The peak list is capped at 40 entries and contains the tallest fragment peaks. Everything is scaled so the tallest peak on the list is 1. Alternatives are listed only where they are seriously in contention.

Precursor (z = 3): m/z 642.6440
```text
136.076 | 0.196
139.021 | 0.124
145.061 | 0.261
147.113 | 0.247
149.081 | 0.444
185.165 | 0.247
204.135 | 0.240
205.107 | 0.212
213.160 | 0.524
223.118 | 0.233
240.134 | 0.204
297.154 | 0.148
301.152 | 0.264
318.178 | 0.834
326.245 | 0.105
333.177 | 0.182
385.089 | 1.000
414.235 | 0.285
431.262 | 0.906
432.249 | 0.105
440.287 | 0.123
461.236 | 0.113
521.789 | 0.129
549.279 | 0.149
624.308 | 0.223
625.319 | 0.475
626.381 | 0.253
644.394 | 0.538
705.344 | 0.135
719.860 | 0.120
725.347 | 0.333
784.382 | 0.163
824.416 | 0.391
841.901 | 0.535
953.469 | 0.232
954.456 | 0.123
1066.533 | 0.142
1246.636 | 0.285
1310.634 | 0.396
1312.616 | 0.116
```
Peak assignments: y1 +K at 147.113, y3 +GE at 333.177, y4 +Q at 461.236, y6 +TY at 725.347, y7 +V at 824.416, y9 +IE at 1066.533, y11 +PM(+15.99) at 1310.634, y12 2+ +K at 719.860, y13 2+ +E at 784.382, y14 2+ +D at 841.901, b2 +SG at 145.061, y11-CH4SO at 1246.636, imm. Y at 136.076
Sequences that fit:
* SGVDEKPM(+15.99)IEVTYQGEK (0.99)
PTMs: oxidation on M8
Precursor mass error: +0.7 ppm
Intensity explained: 29%
Order taken from the database: S1-G2, P7-M8, I9-E10, T12-Y13, G15-E16

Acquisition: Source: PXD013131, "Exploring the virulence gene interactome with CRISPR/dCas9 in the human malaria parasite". Species of origin: Plasmodium falciparum 3D7. Experimental condition: strain: 3D7. Digestion of the proteins employed trypsin. Acquisition details: instrument Q Exactive HF-X, fragmentation HCD.